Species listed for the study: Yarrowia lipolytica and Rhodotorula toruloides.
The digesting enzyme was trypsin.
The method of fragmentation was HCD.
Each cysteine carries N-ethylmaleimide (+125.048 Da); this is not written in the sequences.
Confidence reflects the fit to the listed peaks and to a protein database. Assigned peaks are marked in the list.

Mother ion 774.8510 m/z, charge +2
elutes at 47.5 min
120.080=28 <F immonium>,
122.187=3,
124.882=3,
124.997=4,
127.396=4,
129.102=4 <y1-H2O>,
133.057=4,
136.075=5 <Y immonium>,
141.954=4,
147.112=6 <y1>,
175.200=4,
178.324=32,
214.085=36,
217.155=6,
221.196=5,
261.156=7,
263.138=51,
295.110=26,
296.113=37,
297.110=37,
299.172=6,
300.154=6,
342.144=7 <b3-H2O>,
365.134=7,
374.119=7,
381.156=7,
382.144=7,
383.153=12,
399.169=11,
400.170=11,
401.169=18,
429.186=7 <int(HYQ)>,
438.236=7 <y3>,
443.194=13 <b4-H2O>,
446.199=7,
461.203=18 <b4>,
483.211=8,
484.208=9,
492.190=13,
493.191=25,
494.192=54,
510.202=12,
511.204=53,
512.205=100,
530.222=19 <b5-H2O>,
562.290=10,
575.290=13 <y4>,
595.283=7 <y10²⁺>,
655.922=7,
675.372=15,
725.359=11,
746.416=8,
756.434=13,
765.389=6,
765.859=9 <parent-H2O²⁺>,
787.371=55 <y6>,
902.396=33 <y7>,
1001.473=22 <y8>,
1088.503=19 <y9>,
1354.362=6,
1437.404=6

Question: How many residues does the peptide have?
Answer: Its length is 13 residues.

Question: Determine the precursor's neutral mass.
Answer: Result 1547.687 Da; calc: (m/z − 1.00728) × 2.

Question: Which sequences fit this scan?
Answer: [-17.0265]-QTFTSVDPDHYQK (near certain, 99%)

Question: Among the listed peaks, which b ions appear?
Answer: b4.

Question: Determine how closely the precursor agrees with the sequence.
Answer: The calculated m/z equals 774.8519; accordingly, the error equals -1.2 ppm.

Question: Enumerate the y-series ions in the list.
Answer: y1, y3, y4, y6, y7, y8, y9 and y10.